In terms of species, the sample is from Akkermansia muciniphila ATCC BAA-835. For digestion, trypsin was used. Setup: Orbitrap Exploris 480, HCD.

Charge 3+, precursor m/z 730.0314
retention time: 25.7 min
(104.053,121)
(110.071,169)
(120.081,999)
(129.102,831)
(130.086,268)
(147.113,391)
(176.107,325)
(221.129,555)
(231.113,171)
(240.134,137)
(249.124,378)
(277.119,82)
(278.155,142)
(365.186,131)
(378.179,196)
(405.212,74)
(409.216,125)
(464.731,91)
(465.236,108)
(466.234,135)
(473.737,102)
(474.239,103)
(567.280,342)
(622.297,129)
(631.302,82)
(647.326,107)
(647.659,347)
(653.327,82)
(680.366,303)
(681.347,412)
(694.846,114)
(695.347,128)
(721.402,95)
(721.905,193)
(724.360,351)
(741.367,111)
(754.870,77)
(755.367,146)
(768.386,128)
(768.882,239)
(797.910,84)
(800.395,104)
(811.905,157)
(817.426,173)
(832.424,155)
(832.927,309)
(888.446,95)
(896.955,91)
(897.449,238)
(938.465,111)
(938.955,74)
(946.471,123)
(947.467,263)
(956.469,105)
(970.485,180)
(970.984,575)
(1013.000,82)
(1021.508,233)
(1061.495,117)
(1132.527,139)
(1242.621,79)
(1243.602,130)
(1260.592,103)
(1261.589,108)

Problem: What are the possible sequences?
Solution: FTFEKFKQADEHLTTSMK, very high, 99%

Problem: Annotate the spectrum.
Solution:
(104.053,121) Imm-M
(110.071,169) Imm-H
(120.081,999) Imm-F
(129.102,831) y1-H2O
(130.086,268) y1-NH3
(147.113,391) y1
(176.107,325) none
(221.129,555) a2
(231.113,171) b2-H2O
(240.134,137) none
(249.124,378) b2
(277.119,82) internal FE
(278.155,142) y2
(365.186,131) y3
(378.179,196) b3-H2O
(405.212,74) internal FEK
(409.216,125) y7^2
(464.731,91) y8-H2O^2
(465.236,108) none
(466.234,135) y4
(473.737,102) y8^2
(474.239,103) y8^2 isotope
(567.280,342) y5
(622.297,129) none
(631.302,82) none
(647.326,107) y16^3
(647.659,347) none
(653.327,82) b5
(680.366,303) y6
(681.347,412) none
(694.846,114) y12^2
(695.347,128) y12^2 isotope
(721.402,95) none
(721.905,193) none
(724.360,351) precursor-NH3^3
(741.367,111) none
(754.870,77) b12^2
(755.367,146) none
(768.386,128) y13^2
(768.882,239) none
(797.910,84) none
(800.395,104) b6
(811.905,157) none
(817.426,173) y7
(832.424,155) y14^2
(832.927,309) y14^2 isotope
(888.446,95) y15-NH3^2
(896.955,91) y15^2
(897.449,238) none
(938.465,111) none
(938.955,74) none
(946.471,123) y8
(947.467,263) b16-NH3^2
(956.469,105) none
(970.485,180) y16^2
(970.984,575) none
(1013.000,82) none
(1021.508,233) none
(1061.495,117) y9
(1132.527,139) y10
(1242.621,79) b10
(1243.602,130) none
(1260.592,103) y11
(1261.589,108) y11 isotope